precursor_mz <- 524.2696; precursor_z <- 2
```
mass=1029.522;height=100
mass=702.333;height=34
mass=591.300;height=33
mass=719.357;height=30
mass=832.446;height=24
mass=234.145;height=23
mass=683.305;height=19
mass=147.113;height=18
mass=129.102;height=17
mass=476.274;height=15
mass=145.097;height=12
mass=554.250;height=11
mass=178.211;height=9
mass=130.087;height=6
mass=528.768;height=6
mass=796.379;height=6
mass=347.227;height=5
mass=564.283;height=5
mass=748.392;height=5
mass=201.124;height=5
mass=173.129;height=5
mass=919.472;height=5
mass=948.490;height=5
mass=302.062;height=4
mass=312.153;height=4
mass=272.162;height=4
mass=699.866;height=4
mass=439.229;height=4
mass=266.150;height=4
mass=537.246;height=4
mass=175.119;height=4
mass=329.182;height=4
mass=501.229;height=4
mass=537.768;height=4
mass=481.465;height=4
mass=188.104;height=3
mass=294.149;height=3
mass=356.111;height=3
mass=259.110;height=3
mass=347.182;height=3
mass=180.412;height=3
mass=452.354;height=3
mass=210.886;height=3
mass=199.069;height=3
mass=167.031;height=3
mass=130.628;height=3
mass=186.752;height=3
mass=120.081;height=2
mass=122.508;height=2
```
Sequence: QSLQDELSK
Match confidence: very strong, 99%
Modifications: none
Formula: C43H74N12O18
Calculated mass: 1046.5244 Da
Matched intensity: 57%
Bond coverage: 8 of 8
Species: Trichoplusia ni
Neutral mass: 1046.525 Da
Peak assignments: 129.102 (y1-H2O) | 130.087 (y1-NH3) | 147.113 (y1) | 173.129 (internal SL-CO) | 188.104 (a2) | 199.069 (b2-NH3) | 201.124 (internal SL) | 234.145 (y2) | 312.153 (b3-NH3) | 329.182 (b3) | 347.227 (y3) | 439.229 (b4-H2O) | 476.274 (y4) | 554.250 (b5-H2O) | 591.300 (y5) | 683.305 (b6-H2O) | 702.333 (y6-NH3) | 719.357 (y6) | 796.379 (b7-H2O) | 832.446 (y7) | 919.472 (y8)

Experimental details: The study's record names Spodoptera frugiperda and Trichoplusia ni. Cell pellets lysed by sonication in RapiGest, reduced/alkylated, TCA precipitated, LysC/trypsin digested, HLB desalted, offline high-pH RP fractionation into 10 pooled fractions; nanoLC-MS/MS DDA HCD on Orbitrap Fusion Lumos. Recorded for this sample: strain: High Five; material: cells; extract: tryptic peptides, high pH reversed-phase prefractionated; method: MaxQuant Andromeda peak list, HCD FTMS. Protease for the digest: trypsin. Fragment m/z values are singly charged equivalents where a charge could be assigned, and as recorded otherwise.